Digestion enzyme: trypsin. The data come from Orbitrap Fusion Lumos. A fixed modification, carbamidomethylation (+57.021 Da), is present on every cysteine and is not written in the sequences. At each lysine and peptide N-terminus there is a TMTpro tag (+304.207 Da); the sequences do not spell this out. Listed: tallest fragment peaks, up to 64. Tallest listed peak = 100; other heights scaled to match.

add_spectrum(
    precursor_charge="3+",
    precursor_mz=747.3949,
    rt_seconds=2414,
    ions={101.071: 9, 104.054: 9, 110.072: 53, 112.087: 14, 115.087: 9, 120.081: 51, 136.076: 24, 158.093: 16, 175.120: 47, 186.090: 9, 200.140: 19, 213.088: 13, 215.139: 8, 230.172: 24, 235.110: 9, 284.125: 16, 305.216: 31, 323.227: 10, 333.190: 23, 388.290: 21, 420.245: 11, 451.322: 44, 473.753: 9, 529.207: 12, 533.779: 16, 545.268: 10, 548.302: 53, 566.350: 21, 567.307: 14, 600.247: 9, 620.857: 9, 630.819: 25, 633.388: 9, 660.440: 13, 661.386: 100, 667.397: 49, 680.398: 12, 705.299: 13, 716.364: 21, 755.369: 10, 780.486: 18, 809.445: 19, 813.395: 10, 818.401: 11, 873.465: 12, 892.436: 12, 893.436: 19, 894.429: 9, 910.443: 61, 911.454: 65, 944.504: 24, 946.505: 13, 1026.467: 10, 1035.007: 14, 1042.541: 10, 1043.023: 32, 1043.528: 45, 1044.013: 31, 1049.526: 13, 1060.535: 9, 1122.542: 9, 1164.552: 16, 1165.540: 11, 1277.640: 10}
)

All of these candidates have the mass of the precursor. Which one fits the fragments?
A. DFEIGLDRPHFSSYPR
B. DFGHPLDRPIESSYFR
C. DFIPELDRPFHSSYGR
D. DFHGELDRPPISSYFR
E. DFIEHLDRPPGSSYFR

E, peptide DFIEHLDRPPGSSYFR.

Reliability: fairly high, 90%
Fragment assignments: imm H = 110.072 | imm R-NH3 = 112.087 | imm F = 120.081 | imm Y = 136.076 | y1-NH3 = 158.093 | y1 = 175.120 | intact tag = 305.216 | b1 = 420.245 | b5++ = 473.753 | y9++ = 533.779 | b2 = 567.307 | b3 = 680.398 | y12++ = 716.364 | b4 = 809.445 | y7 = 813.395 | y8-H2O = 892.436 | y8 = 910.443 | y8 isotope = 911.454 | b5 = 946.505 | y9-NH3 = 1049.526 | y10-NH3 = 1164.552 | y11-NH3 = 1277.640